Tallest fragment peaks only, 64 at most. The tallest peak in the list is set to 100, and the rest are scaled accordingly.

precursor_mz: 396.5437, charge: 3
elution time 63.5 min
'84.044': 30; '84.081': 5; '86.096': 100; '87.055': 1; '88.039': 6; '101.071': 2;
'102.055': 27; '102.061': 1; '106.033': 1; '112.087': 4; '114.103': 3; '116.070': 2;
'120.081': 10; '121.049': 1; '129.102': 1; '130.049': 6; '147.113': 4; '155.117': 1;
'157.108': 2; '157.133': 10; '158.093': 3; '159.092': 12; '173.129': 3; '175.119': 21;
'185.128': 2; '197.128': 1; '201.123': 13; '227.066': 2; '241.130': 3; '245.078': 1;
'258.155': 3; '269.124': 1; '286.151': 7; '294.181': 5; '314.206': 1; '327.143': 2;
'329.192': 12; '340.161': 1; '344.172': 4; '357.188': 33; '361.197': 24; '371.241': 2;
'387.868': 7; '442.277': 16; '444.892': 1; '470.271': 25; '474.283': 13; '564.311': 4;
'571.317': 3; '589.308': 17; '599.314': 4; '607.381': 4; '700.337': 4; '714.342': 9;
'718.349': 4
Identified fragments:
175.119 y1 +R
361.197 y2 +W
474.283 y3 +L
589.308 y4 +D
718.349 y5 +E
286.151 b2 +RE
357.188 b3 +A
470.271 b4 +L
599.314 b5 +E
714.342 b6 +D
157.108 y1-H2O
158.093 y1-NH3
344.172 y2-NH3
700.337 y5-H2O
269.124 b2-NH3
340.161 b3-NH3
258.155 a2
329.192 a3
442.277 a4
571.317 a5
157.133 internal AL-CO
185.128 internal AL
227.066 internal ED-H2O
245.078 internal ED
84.044 imm(E-H2O)
86.096 imm(L/I)
88.039 imm(D)
102.055 imm(E)
112.087 imm(R-NH3)
159.092 imm(W)
Sequence: REALEDLWR 0.99
Mods: none
Elemental formula: C52H82N16O16
Neutral mass: 1186.609 Da
Stretches of unproven order: R1-E2

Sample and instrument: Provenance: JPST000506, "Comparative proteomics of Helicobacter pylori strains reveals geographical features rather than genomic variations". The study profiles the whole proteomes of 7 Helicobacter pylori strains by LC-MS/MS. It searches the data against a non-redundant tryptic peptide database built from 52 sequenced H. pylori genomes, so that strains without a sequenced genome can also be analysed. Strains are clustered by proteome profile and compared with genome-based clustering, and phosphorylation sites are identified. Conditions of this sample: organism: Helicobacter pylori. The proteins had been digested by trypsin.